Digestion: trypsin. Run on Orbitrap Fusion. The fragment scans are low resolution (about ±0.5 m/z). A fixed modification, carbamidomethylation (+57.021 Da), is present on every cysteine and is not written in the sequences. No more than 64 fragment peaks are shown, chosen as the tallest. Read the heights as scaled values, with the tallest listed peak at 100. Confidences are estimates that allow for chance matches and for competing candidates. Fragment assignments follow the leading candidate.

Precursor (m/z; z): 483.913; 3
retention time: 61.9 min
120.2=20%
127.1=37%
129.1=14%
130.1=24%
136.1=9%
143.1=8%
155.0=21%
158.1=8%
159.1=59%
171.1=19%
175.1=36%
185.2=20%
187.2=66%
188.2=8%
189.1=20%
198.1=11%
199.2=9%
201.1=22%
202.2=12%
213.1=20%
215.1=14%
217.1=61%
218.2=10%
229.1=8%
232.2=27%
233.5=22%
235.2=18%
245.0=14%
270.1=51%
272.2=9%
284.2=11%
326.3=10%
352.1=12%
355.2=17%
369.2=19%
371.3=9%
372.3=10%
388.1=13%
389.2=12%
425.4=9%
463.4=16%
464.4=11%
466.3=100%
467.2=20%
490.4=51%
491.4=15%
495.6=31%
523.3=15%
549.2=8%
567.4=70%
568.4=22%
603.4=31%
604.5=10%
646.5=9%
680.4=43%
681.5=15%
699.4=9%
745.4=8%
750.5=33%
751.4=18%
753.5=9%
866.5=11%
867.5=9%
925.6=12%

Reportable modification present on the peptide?
Negative.

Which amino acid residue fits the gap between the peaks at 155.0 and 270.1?
Measured gap 115.1 versus residue mass 115.0: a match to aspartate (D).

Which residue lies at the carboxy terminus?
That is arginine (R).

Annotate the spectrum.
y1 (175.1), y2 (232.2), y3 (369.2), y3^2 (185.2), y4 (466.3), y5 (567.4), y6 (680.4), y7 (866.5), b2 (155.0), b3 (270.1), y1-NH3 (158.1), y2-NH3 (215.1), a2 (127.1), a4 (355.2), Imm-W (159.1), y4 13C (467.2), y5 13C (568.4), y6 13C (681.5)

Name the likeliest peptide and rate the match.
GPDLSNWLTPHGR (firm)

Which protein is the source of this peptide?
Glutathione S-transferase (MSMEG_5695, A0R440), residues 299 to 311; number of other genes with the same peptide: 1.